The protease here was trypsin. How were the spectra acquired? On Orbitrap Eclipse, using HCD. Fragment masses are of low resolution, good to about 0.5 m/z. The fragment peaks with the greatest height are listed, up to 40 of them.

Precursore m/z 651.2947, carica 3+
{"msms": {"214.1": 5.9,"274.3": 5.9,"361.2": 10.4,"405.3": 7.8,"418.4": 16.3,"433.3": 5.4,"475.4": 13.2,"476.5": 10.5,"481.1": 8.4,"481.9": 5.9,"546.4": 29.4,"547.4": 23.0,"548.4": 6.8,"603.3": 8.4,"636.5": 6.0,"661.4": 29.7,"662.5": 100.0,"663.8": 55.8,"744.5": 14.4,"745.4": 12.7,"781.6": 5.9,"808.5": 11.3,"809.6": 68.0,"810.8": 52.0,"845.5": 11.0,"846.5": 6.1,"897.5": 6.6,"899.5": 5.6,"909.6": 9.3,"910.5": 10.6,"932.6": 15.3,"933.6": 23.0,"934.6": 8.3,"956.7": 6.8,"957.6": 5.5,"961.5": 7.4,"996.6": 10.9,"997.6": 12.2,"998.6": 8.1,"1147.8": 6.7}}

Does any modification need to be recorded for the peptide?
Yes. Modification entry: a TMTpro tag on the N-terminus, oxidation on M5 and oxidation on M8.

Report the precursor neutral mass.
A neutral mass of 1950.862 Da follows from (m/z − 1.00728) × 3.

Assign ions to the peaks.
y3 (361.2), y4 (475.4), y5 (546.4), y6 (661.4), y7 (808.5), y8 (909.6), y9 (996.6), b1 (418.4), b3 (662.5), b4 (809.6), b5 (956.7), a4 (781.6)

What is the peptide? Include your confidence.
[TMTpro]-LEDFM[Oxidation]STM[Oxidation]DANGER (99%)

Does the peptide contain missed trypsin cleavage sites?
Missed cleavages: none.